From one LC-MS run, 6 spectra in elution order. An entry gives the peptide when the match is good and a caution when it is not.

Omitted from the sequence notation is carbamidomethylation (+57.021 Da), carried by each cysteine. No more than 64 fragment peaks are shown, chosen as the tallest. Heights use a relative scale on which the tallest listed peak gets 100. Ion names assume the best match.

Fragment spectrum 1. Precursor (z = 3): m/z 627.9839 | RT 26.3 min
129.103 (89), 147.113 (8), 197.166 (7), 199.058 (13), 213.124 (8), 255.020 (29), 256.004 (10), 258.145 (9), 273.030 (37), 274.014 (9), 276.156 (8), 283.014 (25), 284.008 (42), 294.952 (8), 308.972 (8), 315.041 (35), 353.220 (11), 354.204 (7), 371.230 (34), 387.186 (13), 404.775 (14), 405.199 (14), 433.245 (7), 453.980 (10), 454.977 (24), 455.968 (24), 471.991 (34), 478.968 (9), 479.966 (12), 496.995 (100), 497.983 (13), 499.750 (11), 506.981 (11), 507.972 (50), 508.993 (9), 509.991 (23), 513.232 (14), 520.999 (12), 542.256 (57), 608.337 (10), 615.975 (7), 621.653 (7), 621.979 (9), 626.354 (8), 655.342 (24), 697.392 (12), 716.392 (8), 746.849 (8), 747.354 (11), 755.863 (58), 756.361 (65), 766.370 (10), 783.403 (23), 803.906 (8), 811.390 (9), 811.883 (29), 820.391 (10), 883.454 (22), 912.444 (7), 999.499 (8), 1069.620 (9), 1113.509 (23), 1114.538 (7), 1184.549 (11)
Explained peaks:
147.113,y1 +K
276.156,y2 +E
405.199,y3 +E
542.256,y4 +H
655.342,y5 +I
783.403,y6 +Q
499.750,y8²⁺ +SQ
1113.509,y9 +D
1184.549,y10 +A
755.863,y14²⁺
820.391,y15²⁺ +E
371.230,b3 +KIE
626.354,b6 +PGT
697.392,b7 +A
883.454,b9 +AD
129.103,y1-H2O
258.145,y2-H2O
387.186,y3-H2O
766.370,y6-NH3
746.849,y14-H2O²⁺
747.354,y14-NH3²⁺
353.220,b3-H2O
354.204,b3-NH3
608.337,b6-H2O
621.653,prec-H2O³⁺
621.979,prec-NH3³⁺
513.232,PGTAAD internal
756.361,y14²⁺ isotope
ID: KIEPGTAADSQQIHEEK with an M+1 precursor (confidence 90%)
Explained intensity: 46%
Backbone bonds with an ion: 12 of 16

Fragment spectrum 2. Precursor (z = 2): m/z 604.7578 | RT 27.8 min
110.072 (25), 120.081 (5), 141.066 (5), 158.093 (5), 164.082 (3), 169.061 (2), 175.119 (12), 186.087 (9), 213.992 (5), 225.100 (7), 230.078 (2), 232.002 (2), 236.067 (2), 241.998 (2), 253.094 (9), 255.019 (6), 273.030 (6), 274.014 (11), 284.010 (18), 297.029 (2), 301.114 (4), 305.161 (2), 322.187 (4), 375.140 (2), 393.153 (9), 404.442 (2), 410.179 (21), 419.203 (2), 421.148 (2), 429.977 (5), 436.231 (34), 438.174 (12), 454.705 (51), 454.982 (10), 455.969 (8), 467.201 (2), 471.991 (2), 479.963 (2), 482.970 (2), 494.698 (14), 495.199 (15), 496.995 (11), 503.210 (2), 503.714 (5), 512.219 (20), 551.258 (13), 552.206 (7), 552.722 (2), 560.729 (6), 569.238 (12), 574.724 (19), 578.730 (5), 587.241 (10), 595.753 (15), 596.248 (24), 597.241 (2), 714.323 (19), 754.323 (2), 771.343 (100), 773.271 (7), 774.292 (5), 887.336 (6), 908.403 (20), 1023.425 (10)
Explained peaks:
175.119,y1 +R
322.187,y2 +F
436.231,y3 +N
551.258,y4 +D
714.323,y5 +Y
771.343,y6 +G
908.403,y7 +H
454.705,y7²⁺
1023.425,y8 +D
512.219,y8²⁺
569.238,y9²⁺ +N
186.087,b2 +AN
301.114,b3 +D
438.174,b4 +H
495.199,b5 +G
887.336,b8 +YDN
305.161,y2-NH3
419.203,y3-NH3
754.323,y6-NH3
503.210,y8-H2O²⁺
560.729,y9-NH3²⁺
169.061,b2-NH3
421.148,b4-NH3
158.093,a2
410.179,a4
467.201,a5
595.753,prec-H2O²⁺
596.248,prec-NH3²⁺
225.100,DH-CO internal
230.078,ND internal
253.094,DH internal
110.072,imm H
120.081,imm F
ID: ANDHGYDNFR (confidence 99%)
Explained intensity: 71%
Backbone bonds with an ion: 9 of 9

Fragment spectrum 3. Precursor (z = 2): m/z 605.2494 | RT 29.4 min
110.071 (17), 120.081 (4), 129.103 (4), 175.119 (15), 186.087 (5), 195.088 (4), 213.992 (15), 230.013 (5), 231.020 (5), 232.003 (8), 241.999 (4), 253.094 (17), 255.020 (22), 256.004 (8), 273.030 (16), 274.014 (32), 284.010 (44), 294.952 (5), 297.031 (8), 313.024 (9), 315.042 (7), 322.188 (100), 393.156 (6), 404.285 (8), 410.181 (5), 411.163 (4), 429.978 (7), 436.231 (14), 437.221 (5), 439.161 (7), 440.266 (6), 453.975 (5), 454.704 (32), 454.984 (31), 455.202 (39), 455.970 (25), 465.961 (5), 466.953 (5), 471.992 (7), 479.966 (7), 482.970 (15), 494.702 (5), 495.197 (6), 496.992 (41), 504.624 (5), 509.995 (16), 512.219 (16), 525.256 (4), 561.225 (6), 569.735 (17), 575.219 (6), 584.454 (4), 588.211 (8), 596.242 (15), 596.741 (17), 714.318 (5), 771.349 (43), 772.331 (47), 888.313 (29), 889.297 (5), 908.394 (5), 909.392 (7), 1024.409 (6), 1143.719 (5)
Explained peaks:
175.119,y1 +R
322.188,y2 +F
436.231,y3 +N
714.318,y5 +YD
771.349,y6 +G
908.394,y7 +H
454.704,y7²⁺
512.219,y8²⁺ +D
569.735,y9²⁺ +N[+0.9840]
439.161,b4
888.313,b8
561.225,y9-NH3²⁺
411.163,a4
596.242,prec-H2O²⁺
596.741,prec-NH3²⁺
110.071,imm H
120.081,imm F
ID: AN[+0.9840]DHGYDNFR (confidence 70%); else ANDHGYDN[+0.9840]FR (confidence 30%)

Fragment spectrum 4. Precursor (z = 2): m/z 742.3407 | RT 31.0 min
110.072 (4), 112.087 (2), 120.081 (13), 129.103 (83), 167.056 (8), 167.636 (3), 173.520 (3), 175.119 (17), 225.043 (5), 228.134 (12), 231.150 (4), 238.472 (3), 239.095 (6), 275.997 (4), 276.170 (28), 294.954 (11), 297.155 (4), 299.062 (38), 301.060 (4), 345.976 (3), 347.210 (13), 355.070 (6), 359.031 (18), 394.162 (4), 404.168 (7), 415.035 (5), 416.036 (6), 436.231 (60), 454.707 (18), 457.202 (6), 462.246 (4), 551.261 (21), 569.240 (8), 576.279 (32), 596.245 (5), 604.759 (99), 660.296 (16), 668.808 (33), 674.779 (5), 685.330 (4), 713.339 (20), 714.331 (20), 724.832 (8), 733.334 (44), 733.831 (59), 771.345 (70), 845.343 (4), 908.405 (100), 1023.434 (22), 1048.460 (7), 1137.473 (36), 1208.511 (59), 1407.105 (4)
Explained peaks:
175.119,y1 +R
436.231,y3 +NF
551.261,y4 +D
771.345,y6 +GY
908.405,y7 +H
454.707,y7²⁺
1023.434,y8 +D
1137.473,y9 +N
569.240,y9²⁺
1208.511,y10 +A
604.759,y10²⁺
668.808,y11²⁺ +K
276.170,b2 +FK
347.210,b3 +A
576.279,b5 +ND
713.339,b6 +H
1048.460,b9 +GYD
596.245,y10-NH3²⁺
660.296,y11-NH3²⁺
733.334,prec-H2O²⁺
733.831,prec-NH3²⁺
110.072,imm H
112.087,imm R-NH3
120.081,imm F
ID: FKANDHGYDNFR (confidence 99%)
Explained intensity: 73%
Backbone bonds with an ion: 9 of 11

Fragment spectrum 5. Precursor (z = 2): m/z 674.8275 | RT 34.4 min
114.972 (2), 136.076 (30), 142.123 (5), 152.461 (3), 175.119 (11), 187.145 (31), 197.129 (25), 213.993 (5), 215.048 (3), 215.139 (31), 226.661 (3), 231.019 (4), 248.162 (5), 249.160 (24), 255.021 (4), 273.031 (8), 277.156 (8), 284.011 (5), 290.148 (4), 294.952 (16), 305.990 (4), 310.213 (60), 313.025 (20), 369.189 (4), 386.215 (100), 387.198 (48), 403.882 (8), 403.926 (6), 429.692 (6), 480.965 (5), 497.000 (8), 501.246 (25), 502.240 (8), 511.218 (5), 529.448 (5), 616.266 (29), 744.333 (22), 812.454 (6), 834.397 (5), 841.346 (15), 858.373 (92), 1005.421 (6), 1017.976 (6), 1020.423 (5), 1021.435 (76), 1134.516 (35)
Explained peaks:
175.119,y1 +R
386.215,y3 +PN
501.246,y4 +D
616.266,y5 +N[+0.9840]
744.333,y6 +Q
858.373,y7 +N
429.692,y7²⁺
1021.435,y8 +Y
511.218,y8²⁺
1134.516,y9 +L
215.139,b2 +LT
369.189,y3-NH3
841.346,y7-NH3
197.129,b2-H2O
310.213,b3-H2O
187.145,a2
249.160,LY-CO internal
277.156,LY internal
136.076,imm Y
ID: LTLYNQN[+0.9840]DPNR (confidence 95%)
Explained intensity: 75%
Backbone bonds with an ion: 8 of 10

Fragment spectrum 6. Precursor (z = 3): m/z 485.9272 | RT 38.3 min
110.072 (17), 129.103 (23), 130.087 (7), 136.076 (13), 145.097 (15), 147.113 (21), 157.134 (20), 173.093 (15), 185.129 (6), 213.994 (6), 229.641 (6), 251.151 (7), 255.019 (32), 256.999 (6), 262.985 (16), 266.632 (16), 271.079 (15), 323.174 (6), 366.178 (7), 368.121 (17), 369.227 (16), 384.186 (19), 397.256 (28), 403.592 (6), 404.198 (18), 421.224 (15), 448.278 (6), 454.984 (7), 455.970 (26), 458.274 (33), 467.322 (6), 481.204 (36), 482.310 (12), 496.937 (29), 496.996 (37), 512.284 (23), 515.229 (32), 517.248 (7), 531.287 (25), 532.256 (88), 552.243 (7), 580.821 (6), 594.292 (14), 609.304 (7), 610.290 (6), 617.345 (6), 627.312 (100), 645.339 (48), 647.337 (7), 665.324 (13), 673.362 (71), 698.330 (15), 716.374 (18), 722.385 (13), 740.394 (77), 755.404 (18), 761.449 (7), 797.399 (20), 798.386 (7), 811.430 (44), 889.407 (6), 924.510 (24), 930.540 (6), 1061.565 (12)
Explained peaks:
147.113,y1 +K
397.256,y3 +HL
512.284,y4 +D
627.312,y5 +N[+0.9840]
740.394,y6 +L
811.430,y7 +A
924.510,y8 +I
404.198,b4
532.256,b5 +Q
266.632,b5²⁺
645.339,b6 +I
323.174,b6²⁺
716.374,b7 +A
129.103,y1-H2O
130.087,y1-NH3
609.304,y5-H2O
610.290,y5-NH3
722.385,y6-H2O
515.229,b5-NH3
617.345,a6
157.134,IA-CO internal
185.129,IA internal
251.151,HL internal
366.178,DHL internal
368.121,N[+0.9840]DH internal
481.204,LN[+0.9840]DH internal
110.072,imm H
ID: KSGMQIALN[+0.9840]DHLK (confidence 99%)
Explained intensity: 55%
Backbone bonds with an ion: 8 of 12

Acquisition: This one is from Homo sapiens. Proteins were digested with trypsin. How were the ions fragmented? By HCD.